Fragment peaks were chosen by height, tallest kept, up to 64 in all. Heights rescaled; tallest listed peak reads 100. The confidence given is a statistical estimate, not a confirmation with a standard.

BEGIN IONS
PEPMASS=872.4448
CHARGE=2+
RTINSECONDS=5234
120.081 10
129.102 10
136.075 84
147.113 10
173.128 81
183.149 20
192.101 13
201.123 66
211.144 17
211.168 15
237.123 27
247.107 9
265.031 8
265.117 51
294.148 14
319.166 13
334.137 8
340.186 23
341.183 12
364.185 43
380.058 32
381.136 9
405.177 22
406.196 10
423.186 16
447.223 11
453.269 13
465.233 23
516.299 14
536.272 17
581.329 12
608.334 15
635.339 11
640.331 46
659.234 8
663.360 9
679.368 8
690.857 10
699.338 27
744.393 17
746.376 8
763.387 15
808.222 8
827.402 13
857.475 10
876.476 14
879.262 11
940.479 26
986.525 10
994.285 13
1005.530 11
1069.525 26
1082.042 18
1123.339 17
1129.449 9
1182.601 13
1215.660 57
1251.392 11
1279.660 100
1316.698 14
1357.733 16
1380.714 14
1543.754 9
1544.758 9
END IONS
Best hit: SIYTPLELQYIEM(+15.99)K (secure, 99%)
Mods: oxidation on M13 | Chemical formula: C80H126N16O25S | Calculated mass: 1742.8801 Da | Matched intensity: 77% | Source protein: DNA mismatch repair protein Msh3 (MSH3, P20585) | Order not fixed by the main ion series: S1-I2
Peak annotations:
1279.66  y10+
136.08  imm Y
173.13  a2+
201.12  b2+
1215.66  y10-CH4SO+
265.12  internal YT
640.33  y10++
364.19  b3+
699.34  y5+
237.12  internal YT-CO
1069.53  y8+
940.48  y7+
340.19  internal PLE
465.23  b4+
405.18  y3-H2O+
183.15  internal PL-CO
536.27  y4+
744.39  internal PLELQY
211.14  internal PL
423.19  y3+
763.39  y12-H2O++
608.33  y10-CH4SO++
876.48  y7-CH4SO+
294.15  y2+
1380.71  y11+
827.40  y6+
1182.60  y9+
453.27  internal PLEL
581.33  internal PLELQ
635.34  y5-CH4SO+
1005.53  y8-CH4SO+
447.22  b4-H2O+
406.20  internal YIE
129.10  y1-H2O+
147.11  y1+
690.86  y11++
1544.76  y12+ M+1
1543.75  y12+
247.11  internal YT-H2O

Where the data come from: Organism(s): Homo sapiens. Experimental condition: method: label-free. Protease: trypsin. The peptide ions were fragmented by HCD.